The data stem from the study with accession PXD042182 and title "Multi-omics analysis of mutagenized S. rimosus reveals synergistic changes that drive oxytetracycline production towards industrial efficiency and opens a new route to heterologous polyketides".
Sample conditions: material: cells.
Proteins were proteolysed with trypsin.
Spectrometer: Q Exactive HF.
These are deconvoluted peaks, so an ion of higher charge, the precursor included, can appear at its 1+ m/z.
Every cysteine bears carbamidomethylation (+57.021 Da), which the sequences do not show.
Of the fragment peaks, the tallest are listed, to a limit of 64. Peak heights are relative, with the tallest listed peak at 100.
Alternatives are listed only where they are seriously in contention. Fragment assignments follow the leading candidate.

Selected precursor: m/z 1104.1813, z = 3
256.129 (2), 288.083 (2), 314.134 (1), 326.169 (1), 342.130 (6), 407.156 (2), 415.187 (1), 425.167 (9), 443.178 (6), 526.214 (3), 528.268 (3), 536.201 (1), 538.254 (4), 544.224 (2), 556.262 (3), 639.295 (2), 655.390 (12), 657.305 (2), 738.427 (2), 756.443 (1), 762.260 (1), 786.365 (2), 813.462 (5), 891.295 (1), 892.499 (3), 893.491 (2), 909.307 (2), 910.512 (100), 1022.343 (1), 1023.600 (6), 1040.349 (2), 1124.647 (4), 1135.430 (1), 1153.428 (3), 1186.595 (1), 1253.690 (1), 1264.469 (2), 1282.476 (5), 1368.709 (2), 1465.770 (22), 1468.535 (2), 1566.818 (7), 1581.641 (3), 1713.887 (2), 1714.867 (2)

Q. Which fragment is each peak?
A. y(6)+ (655.390), y(7)+ +T (756.443), y(8)+ +G (813.462), y(9)+ +P (910.512), y(10)+ +L (1023.600), y(11)+ +T (1124.647), y(12)+ +E (1253.690), y(13)+ +D (1368.709), y(14)+ +P (1465.770), y(15)+ +T (1566.818), y(16)+ +F (1713.887), b(3)+ +DDG (288.083), b(5)+ +FT (536.201), b(8)+ +DEE (909.307), b(9)+ +M (1040.349), b(10)+ +L (1153.428), b(11)+ +E (1282.476), y(7)-H2O+ (738.427), y(9)-H2O+ (892.499), y(9)-NH3+ (893.491), b(7)-H2O+ (762.260), b(8)-H2O+ (891.295), b(9)-H2O+ (1022.343), b(10)-H2O+ (1135.430), b(11)-H2O+ (1264.469), int. PGT (256.129), int. TPD (314.134), int. PDE (342.130), int. TPDE (443.178), int. PDETL (556.262)

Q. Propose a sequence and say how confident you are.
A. DDGFTDEEMLEW[Oxidation]LFTPDETLPGTPAQALR (strong)

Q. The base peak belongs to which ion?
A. Identity of m/z 910.512: y(9)+ - the last 9 residues (PGTPAQALR), charge 1+.